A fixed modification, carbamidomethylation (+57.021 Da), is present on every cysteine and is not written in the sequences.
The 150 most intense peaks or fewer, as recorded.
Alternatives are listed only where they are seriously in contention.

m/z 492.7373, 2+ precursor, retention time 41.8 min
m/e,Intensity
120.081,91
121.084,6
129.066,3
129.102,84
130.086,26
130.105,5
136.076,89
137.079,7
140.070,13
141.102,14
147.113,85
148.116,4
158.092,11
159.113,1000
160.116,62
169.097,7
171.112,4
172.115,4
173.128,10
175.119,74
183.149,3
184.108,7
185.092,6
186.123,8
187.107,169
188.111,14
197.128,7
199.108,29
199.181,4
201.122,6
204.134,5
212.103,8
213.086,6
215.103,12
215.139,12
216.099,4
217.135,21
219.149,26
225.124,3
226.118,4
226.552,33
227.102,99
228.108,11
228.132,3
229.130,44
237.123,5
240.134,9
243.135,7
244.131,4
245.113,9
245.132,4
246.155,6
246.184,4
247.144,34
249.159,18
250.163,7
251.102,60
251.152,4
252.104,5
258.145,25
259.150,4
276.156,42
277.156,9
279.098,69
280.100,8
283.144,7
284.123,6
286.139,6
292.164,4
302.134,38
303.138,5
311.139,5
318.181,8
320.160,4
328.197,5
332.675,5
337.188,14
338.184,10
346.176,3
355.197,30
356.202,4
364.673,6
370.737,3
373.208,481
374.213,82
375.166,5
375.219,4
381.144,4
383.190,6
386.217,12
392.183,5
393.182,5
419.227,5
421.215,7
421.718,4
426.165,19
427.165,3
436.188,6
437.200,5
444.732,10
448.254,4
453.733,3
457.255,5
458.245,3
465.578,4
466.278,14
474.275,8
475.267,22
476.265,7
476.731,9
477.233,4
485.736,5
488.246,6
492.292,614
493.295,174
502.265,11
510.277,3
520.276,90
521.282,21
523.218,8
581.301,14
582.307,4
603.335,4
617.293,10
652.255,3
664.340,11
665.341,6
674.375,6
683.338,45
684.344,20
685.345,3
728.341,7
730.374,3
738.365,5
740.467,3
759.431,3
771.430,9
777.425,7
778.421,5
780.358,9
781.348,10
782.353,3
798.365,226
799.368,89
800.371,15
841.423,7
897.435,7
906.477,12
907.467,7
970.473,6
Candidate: SVDYFPEK
P(correct): 99%
Close rivals: n/a
PTMs: none; Elemental formula: C46H65N9O15; Calculated mass: 983.4600 Da; Cleavages seen: 7 of 7; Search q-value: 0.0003; Protein: Adenosyl-chloride synthase (Ferpe_0318, H9UAB6); Residues: 51-58; Organism: Fervidobacterium pennivorans; Stretches of unproven order: none
Peak identities: y_1 (147.11), y_2 (276.16), y_3 (373.21), y_4 (520.28), y_5 (683.34), y_6 (798.37), y_7 (897.44), b_2 (187.11), b_3 (302.13), y_1-H2O (129.10), y_1-NH3 (130.09), y_2-H2O (258.15), y_3-H2O (355.20), y_4-H2O (502.27), y_6-H2O (780.36), b_2-H2O (169.10), b_3-H2O (284.12), a_2 (159.11), int. PE-CO (199.11), int. VD (215.10), int. PE (227.10), int. DY-CO (251.10), int. DY (279.10), int. YF-CO (283.14), int. YF (311.14), int. DYF (426.17), int. DYFP (523.22), imm. F (120.08), imm. Y (136.08), imm. F 13C (121.08), y_1-H2O 13C (130.11), imm. Y 13C (137.08), y_1 13C (148.12), a_2 13C (160.12), b_2 13C (188.11), int. PE 13C (228.11), int. DY-CO 13C (252.10), y_2-H2O 13C (259.15), y_2 13C (277.16), int. DY 13C (280.10), b_3 13C (303.14), y_3-H2O 13C (356.20), y_3 13C (374.21), y_3 13C2 (375.22), int. DYF 13C (427.17), y_4 13C (521.28), y_5 13C (684.34), y_5 13C2 (685.35), y_6 13C (799.37), y_6 13C2 (800.37)
Probable co-eluting peptide: QTYIELM(ox)DKYR [z=3] - y_1 (175.12), y_2 (338.18), y_3 (466.28), y_4 (581.30), y_5 (728.34), y_6 (841.42)

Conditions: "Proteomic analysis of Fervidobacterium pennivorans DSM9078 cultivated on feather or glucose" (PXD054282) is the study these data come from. organism=Fervidobacterium pennivorans DSM 9078. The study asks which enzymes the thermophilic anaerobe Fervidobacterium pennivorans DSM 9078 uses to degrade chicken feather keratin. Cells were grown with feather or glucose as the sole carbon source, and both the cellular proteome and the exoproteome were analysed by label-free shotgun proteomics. Experimental condition: strain: DSM 9078; genome: CP003260. Proteolytic enzyme: trypsin. Data acquired on Orbitrap Exploris 480.